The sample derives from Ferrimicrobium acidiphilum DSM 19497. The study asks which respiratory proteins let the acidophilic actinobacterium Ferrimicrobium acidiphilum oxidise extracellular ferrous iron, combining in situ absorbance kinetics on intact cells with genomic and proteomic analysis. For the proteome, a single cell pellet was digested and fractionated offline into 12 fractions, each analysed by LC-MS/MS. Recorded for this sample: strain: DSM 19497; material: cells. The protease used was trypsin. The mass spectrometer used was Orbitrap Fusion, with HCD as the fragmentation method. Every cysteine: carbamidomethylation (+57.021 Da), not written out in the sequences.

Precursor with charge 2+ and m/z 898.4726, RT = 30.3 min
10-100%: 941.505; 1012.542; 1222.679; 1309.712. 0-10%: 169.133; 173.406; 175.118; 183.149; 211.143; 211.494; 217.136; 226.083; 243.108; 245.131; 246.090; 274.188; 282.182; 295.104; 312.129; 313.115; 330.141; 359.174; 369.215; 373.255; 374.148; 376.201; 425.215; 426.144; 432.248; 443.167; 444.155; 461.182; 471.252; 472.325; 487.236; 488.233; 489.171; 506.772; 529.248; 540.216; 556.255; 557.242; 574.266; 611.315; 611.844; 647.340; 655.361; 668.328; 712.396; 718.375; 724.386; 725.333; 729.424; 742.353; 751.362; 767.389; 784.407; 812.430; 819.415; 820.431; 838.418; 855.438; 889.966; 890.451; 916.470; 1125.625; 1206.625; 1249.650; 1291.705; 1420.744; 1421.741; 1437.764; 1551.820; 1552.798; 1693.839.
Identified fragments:
| m/z | ion |
|---|---|
| 175.12 | y1 |
| 183.15 | internal PL-CO |
| 211.14 | internal PL |
| 217.14 | a2 |
| 243.11 | internal NQ |
| 245.13 | b2 |
| 246.09 | internal MN |
| 274.19 | y2 |
| 282.18 | internal PLA |
| 312.13 | internal NQS-H2O |
| 330.14 | internal NQS |
| 359.17 | b3 |
| 369.22 | internal SPLA |
| 373.26 | y3 |
| 374.15 | internal MNQ |
| 461.18 | internal MNQS |
| 471.25 | y8++ |
| 472.33 | y4 |
| 487.24 | b4 |
| 506.77 | y9++ |
| 556.26 | b5-H2O |
| 557.24 | b5-NH3 |
| 574.27 | b5 |
| 611.84 | y11++ |
| 655.36 | y12++ |
| 668.33 | internal PDQEVV |
| 712.40 | y6-NH3 |
| 729.42 | y6 |
| 784.41 | b7 |
| 838.42 | b8-NH3 |
| 855.44 | b8 |
| 889.97 | p-NH3++ |
| 941.51 | y8 |
| 1012.54 | y9 |
| 1125.63 | y10 |
| 1222.68 | y11 |
| 1291.71 | y12-H2O |
| 1309.71 | y12 |
| 1420.74 | y13-NH3 |
| 1421.74 | y13-NH3 13C |
| 1437.76 | y13 |
| 1551.82 | y14 |
Peptide call: IMNQSPLAPDQEVVVR
Confidence: near certain
Alternatives: none
Bond coverage: 12 of 15; Source protein: Uncharacterized protein (FEAC_23570, A0A0D8FRH0); Protein positions: 105-120; Taxon: Ferrimicrobium acidiphilum; Residues whose order the peaks leave open: I1-M2, P9-D10, Q11-E12